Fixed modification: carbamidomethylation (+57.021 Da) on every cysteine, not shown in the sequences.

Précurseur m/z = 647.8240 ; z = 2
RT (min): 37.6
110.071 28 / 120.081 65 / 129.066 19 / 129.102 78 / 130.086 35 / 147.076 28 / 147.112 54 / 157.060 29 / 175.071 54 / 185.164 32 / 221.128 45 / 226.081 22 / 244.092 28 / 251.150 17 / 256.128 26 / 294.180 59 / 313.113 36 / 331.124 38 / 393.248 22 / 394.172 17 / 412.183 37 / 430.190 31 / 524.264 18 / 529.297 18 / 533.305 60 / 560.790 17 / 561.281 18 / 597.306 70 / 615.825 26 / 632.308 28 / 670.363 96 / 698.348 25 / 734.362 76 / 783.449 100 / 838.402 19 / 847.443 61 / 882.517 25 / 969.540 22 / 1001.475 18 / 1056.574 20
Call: SSSSVLHGM(ox)VFK (firm, 99%)
Modified residues: oxidation on M9 | Molecular formula: C56H91N15O18S | Precursor error: -4.1 ppm | Matched intensity: 79% | Bonds covered: 7 of 11 | Measured neutral mass: 1293.633 Da
Explained peaks:
110.071 28 = Imm-H / 120.081 65 = Imm-F / 129.066 19 = unassigned / 129.102 78 = y1-H2O / 130.086 35 = y1-NH3 / 147.076 28 = a2 / 147.112 54 = y1 / 157.060 29 = b2-H2O / 175.071 54 = b2 / 185.164 32 = unassigned / 221.128 45 = unassigned / 226.081 22 = unassigned / 244.092 28 = b3-H2O / 251.150 17 = LH internal / 256.128 26 = unassigned / 294.180 59 = y2 / 313.113 36 = unassigned / 331.124 38 = b4-H2O / 393.248 22 = y3 / 394.172 17 = unassigned / 412.183 37 = unassigned / 430.190 31 = b5-H2O / 524.264 18 = unassigned / 529.297 18 = unassigned / 533.305 60 = y5-CH4SO / 560.790 17 = y10^2 / 561.281 18 = b6 / 597.306 70 = y5 / 615.825 26 = prec-CH4SO^2 / 632.308 28 = unassigned / 670.363 96 = y6-CH4SO / 698.348 25 = b7 / 734.362 76 = y6 / 783.449 100 = y7-CH4SO / 838.402 19 = b9-CH4SO / 847.443 61 = y7 / 882.517 25 = y8-CH4SO / 969.540 22 = unassigned / 1001.475 18 = b10 / 1056.574 20 = y10-CH4SO

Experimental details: The sample was sourced from Homo sapiens. Peptides were fragmented with HCD.